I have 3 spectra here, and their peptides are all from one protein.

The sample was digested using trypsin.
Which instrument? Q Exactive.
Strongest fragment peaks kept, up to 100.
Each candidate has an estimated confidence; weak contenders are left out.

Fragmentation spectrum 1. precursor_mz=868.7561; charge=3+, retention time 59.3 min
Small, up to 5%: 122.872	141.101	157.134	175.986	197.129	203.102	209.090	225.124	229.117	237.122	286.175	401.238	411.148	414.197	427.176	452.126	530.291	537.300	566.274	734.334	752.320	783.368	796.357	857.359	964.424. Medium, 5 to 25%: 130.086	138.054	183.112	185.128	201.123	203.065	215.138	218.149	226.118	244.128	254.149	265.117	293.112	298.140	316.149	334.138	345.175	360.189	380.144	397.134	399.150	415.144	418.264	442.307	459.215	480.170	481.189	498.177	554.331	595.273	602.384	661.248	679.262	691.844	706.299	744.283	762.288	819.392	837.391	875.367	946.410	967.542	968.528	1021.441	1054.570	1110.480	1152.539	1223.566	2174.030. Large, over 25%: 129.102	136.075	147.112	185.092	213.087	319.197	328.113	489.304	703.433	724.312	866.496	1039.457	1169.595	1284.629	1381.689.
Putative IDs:
1) DKTSYEISDIAPDDSTYTIAVTAK | near certain
Fragment matches: y1-H2O 129.102, y1-NH3 130.086, Imm-Y 136.075, y1 147.112, internal IA-CO 157.134, internal PD-CO 185.092, internal IA 185.128, internal TI-H2O 197.129, y2-NH3 201.123, internal SD 203.065, internal PD 213.087, internal TI 215.138, y2 218.149, b2-H2O 226.118, internal DI 229.117, internal TY-CO 237.122, b2 244.128, internal TY 265.117, internal TIA 286.175, internal YE 293.112, b5++ 298.140, internal ISD 316.149, y3 319.197, internal PDD 328.113, b3 345.175, internal SYE 380.144, internal APDD 399.150, y4-NH3 401.238, b4-H2O 414.197, internal PDDS 415.144, y4 418.264, internal TSYE 481.189, y5 489.304, b5 595.273, y6 602.384, y7 703.433, b6-H2O 706.299, b6 724.312, b7-H2O 819.392, b7 837.391, y8 866.496, y9 967.542, b9-H2O 1021.441, b9 1039.457, y10 1054.570, b10 1152.539, y11 1169.595, b11 1223.566, y12 1284.629, y13 1381.689

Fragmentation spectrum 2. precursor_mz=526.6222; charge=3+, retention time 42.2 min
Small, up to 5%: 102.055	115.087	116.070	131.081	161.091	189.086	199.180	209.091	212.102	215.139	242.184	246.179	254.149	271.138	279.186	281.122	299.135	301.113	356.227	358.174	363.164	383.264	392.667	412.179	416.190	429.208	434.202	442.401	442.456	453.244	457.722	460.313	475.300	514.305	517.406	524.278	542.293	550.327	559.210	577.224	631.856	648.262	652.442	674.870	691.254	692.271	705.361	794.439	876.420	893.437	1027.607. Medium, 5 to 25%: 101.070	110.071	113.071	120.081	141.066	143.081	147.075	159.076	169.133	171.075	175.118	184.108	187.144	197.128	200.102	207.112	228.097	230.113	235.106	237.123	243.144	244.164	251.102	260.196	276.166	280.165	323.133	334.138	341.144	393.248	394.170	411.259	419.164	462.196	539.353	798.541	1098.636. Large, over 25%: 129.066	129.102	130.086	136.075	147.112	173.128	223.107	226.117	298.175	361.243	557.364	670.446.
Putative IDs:
1) AGTSYADNKLPVTIK | near certain
Fragment matches: a2 101.070, b2 129.066, y1-H2O 129.102, y1-NH3 130.086, Imm-Y 136.075, y1 147.112, b3-H2O 212.102, b3 230.113, y2-H2O 242.184, y2 260.196, y5++ 279.186, internal PVT-H2O 280.165, internal PVT 298.175, b4-H2O 299.135, internal ADN 301.113, internal NKL 356.227, y3 361.243, internal LPVT 411.259, internal ADNK 429.208, y4 460.313, b5-H2O 462.196, y9++ 514.305, y5-H2O 539.353, y5 557.364, b7-H2O 648.262, y6-H2O 652.442, y6 670.446, y12++ 674.870, y7 798.541, y9 1027.607, y10 1098.636

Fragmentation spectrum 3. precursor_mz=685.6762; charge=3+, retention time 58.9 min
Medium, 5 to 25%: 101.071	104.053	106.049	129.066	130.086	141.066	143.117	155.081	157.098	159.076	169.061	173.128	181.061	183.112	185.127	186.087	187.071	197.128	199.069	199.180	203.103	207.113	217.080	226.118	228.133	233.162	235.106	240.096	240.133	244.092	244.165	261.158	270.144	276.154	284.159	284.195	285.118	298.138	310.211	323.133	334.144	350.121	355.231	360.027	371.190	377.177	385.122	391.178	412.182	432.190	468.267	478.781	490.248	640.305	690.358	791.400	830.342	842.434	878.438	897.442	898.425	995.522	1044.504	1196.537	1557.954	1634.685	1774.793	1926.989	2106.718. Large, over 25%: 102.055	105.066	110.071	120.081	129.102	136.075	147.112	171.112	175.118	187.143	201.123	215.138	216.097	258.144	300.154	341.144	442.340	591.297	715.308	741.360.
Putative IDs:
1) ITLFNSDGTEVSTVTVDEK | near certain
Fragment matches: Imm-E 102.055, Imm-F 120.081, y1-H2O 129.102, y1-NH3 130.086, y1 147.112, a2 187.143, b2-H2O 197.128, b2 215.138, y2-H2O 258.144, y2 276.154, b3-H2O 310.211, y3 391.178, y4 490.248, y5 591.297, y6 690.358, b7 791.400, y8 878.438

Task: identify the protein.
Fibronectin type-III domain-containing protein (HMPREF9195_00674, A0AA87NW58, Treponema medium).

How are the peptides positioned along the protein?
DKTSYEISDIAPDDSTYTIAVTAK (279-302), ITLFNSDGTEVSTVTVDEK (464-482), AGTSYADNKLPVTIK (536-550).

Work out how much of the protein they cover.
7% of the sequence (58 out of 834 residues).